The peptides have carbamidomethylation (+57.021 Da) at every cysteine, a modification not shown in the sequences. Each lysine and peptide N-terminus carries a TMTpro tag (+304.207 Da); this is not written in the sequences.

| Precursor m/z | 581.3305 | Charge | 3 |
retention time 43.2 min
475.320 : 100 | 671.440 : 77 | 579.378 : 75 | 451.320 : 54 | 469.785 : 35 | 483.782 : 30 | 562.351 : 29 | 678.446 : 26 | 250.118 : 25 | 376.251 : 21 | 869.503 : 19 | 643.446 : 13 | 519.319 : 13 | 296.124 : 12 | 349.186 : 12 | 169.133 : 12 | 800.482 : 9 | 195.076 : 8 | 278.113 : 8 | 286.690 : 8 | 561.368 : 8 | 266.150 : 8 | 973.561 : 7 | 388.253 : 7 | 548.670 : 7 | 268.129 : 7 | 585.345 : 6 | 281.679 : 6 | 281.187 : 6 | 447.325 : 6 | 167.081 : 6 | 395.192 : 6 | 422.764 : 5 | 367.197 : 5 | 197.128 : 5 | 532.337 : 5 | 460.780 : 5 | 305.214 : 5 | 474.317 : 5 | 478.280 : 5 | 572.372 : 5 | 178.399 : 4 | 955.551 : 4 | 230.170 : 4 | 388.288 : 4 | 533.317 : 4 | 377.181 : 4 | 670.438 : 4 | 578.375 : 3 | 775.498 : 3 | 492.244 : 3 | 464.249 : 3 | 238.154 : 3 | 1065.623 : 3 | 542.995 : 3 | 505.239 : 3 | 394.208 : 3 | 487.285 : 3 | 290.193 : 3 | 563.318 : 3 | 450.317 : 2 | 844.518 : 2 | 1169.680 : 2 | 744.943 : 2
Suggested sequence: AVPVES[+79.9663]PVQK
P(correct): 99%
Alternative assignments: none
Matched intensity: 66%
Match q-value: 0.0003
Source protein: Adenosine 3'-phospho 5'-phosphosulfate transporter 1 (SLC35B2, Q8TB61)
Taxon: Homo sapiens
Neutral mass: 1740.970 Da
Residues whose order the peaks leave open: none
What each peak is: 169.13 -> int VP-CO | 197.13 -> int VP | 281.68 -> y(2)-NH3 2+ | 290.19 -> y(2) 2+ | 305.21 -> tag ion | 376.25 -> b(1) | 388.25 -> y(4) 2+ | 422.76 -> y(5)-H3PO4 2+ | 447.33 -> a(2) | 451.32 -> y(1) | 475.32 -> b(2) | 487.29 -> y(6)-H3PO4 2+ | 548.67 -> precursor-H3PO4 3+ | 561.37 -> y(2)-H2O | 562.35 -> y(2)-NH3 | 572.37 -> b(3) | 579.38 -> y(2) | 585.35 -> y(8)-H3PO4 2+ | 643.45 -> a(4) | 671.44 -> b(4) | 678.45 -> y(3) | 775.50 -> y(4) | 800.48 -> b(5) | 844.52 -> y(5)-H3PO4 | 869.50 -> b(6)-H3PO4 | 973.56 -> y(6)-H3PO4 | 1065.62 -> b(8)-H3PO4 | 1169.68 -> y(8)-H3PO4

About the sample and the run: Source species: Homo sapiens. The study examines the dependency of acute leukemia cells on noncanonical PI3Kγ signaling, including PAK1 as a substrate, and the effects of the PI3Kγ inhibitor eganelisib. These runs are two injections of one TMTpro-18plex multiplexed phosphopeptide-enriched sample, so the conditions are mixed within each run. Experimental condition: extract: phosphopeptide enrichment (Fe-NTA). Proteolysis: trypsin. Fragmentation by HCD; spectra measured on Orbitrap Fusion Lumos.